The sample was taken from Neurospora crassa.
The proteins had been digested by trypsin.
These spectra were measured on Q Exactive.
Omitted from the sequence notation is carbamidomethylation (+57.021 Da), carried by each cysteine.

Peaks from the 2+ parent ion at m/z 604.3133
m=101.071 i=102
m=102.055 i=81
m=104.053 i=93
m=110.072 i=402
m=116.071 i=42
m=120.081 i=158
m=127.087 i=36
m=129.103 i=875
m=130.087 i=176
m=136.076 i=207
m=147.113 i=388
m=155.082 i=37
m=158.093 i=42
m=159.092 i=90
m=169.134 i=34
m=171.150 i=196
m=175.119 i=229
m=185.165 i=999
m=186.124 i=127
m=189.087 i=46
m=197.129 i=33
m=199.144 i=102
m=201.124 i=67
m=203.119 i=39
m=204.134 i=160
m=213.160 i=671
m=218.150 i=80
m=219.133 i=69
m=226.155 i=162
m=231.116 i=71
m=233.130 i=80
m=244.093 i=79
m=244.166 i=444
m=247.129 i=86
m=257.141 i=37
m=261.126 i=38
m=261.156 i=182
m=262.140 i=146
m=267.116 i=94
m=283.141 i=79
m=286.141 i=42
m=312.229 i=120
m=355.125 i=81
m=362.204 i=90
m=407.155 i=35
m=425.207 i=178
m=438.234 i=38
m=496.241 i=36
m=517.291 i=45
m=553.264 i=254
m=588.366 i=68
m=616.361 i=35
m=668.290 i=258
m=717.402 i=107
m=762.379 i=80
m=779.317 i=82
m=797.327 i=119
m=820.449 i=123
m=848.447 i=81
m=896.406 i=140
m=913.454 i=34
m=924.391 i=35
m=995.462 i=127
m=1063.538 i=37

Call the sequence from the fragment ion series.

From precursor m/z 604.3133 and charge 2+, the neutral mass comes to 1206.612 Da.

Take water plus a proton (19.018) as the start and read the y series from the C-terminus:
y1 147.113: +128.095 = K
y2 262.140: +115.027 = D
y3 425.207: +163.067 = Y
y4 496.241: +71.034 = A
y5 553.264: +57.023 = G
y6 668.290: +115.026 = maybe D
y7 797.327: +129.037 = E
y8 896.406: +99.079 = V
y9 995.462: +99.056 = V
From the final y ion to the whole peptide (MH+): 212.16 = possibly L/I + V (order not shown)

Take a proton (1.007) as the start and read the b series from the N-terminus:
b2 213.160: +212.153 = possibly L/I + V (order not shown)
b3 312.229: +99.069 = V

Sequence with mass gaps: (212.153 Da)VVE(115.026 Da)GAYDK.

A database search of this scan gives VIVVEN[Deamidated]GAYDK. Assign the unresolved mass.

VI weighs 212.152, for the gap of 212.153.
N[Deamidated] weighs 115.027, for the gap of 115.026.
The whole peptide comes to 1206.613 Da, against 1206.612 measured.

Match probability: 0.99
Ion assignments:
147.113,y1
262.140,y2
425.207,y3
496.241,y4
553.264,y5
668.290,y6
797.327,y7
896.406,y8
995.462,y9
213.160,b2
312.229,b3
129.103,y1-H2O
130.087,y1-NH3
779.317,y7-H2O
185.165,a2
171.150,internal-VV-CO
199.144,internal-VV
244.093,internal-N[Deamidated]GA
407.155,internal-N[Deamidated]GAY
102.055,Imm-E
136.076,Imm-Y